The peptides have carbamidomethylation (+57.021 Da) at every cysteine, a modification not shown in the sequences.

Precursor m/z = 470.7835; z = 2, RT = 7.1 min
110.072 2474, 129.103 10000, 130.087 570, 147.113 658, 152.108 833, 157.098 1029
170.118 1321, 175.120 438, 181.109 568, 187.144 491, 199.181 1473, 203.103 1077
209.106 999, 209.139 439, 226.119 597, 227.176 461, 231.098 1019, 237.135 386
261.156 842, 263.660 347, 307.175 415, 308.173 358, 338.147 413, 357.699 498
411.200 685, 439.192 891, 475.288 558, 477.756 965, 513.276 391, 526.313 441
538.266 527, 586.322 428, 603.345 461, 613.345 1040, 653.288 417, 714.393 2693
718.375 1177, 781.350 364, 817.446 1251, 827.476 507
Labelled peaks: {"y1": 175.120, "y3": 526.313, "y4": 613.345, "y4++": 307.175, "y5": 714.393, "y5++": 357.699, "y6": 827.476, "b2": 227.176, "a2": 199.181, "Imm-H": 110.072}
Peptide candidates:
1. LLTSHK[+86.0368]R, probability 85%
Chemical formula: C41H73N13O12; Monoisotopic mass: 939.5502 Da; Bonds covered: 5 of 6; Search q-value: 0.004; Protein's organism: Mus musculus; Measured neutral mass: 939.552 Da; Order not fixed by the main ion series: H5-K6

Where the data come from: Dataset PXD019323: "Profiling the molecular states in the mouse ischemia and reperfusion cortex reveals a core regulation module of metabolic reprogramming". Sample source (organism): Mus musculus. The proteins underwent trypsin digestion. Precursors were fragmented using HCD; instrument: Q Exactive Plus.